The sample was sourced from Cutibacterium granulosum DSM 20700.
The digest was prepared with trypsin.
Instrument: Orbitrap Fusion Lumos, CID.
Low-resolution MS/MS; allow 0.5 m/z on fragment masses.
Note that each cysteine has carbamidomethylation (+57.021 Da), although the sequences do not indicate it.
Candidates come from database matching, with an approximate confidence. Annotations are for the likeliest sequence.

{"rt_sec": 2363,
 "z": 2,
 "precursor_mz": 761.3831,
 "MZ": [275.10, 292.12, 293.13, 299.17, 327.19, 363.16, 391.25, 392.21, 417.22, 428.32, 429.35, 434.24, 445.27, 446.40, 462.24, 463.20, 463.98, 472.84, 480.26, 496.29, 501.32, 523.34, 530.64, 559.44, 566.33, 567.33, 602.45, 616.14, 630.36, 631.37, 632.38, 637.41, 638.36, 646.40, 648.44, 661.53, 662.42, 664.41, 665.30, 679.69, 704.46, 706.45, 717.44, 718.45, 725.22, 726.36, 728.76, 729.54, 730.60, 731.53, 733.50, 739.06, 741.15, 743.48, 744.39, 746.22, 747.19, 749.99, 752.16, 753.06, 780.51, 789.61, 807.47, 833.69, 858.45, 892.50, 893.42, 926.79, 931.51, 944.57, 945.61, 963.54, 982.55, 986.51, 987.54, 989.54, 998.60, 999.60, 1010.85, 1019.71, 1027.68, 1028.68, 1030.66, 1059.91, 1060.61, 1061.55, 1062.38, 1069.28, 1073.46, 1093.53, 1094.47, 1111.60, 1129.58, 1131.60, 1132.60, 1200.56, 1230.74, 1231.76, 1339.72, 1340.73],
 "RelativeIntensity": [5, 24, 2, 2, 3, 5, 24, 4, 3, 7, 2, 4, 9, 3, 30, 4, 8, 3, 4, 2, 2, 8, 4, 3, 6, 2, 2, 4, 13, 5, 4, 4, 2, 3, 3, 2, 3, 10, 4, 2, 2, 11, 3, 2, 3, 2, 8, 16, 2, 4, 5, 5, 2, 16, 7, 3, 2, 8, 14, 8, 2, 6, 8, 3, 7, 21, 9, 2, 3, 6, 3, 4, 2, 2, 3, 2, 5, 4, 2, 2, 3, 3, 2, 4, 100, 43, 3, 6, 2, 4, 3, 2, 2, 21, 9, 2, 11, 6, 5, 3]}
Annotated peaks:
1060.61 → y10
1061.55 → y10 isotope
462.24 → b4
391.25 → b3
292.12 → b2
1131.60 → y11
892.50 → y8
630.36 → b6
1230.74 → y12
664.41 → y6
893.42 → y8 isotope
445.27 → b4-NH3
1132.60 → y11 isotope
858.45 → b8
1231.76 → y12 isotope
998.60 → a10
363.16 → a3
275.10 → b2-NH3
631.37 → b6 isotope
392.21 → b3 isotope
434.24 → a4
463.20 → b4 isotope
665.30 → y6 isotope
963.54 → y9
559.44 → b5
446.40 → b4-NH3 isotope
646.40 → y6-H2O
567.33 → y5
496.29 → y4
602.45 → a6
Proposed sequence: YQVAPAPMPAGTYR (confidence 99%)
Mods: none | Monoisotopic mass: 1520.7446 Da | Error: +4.6 ppm | Matched intensity: 57% | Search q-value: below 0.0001 | Stretches of unproven order: Y1-Q2, P7-M8, G11-R14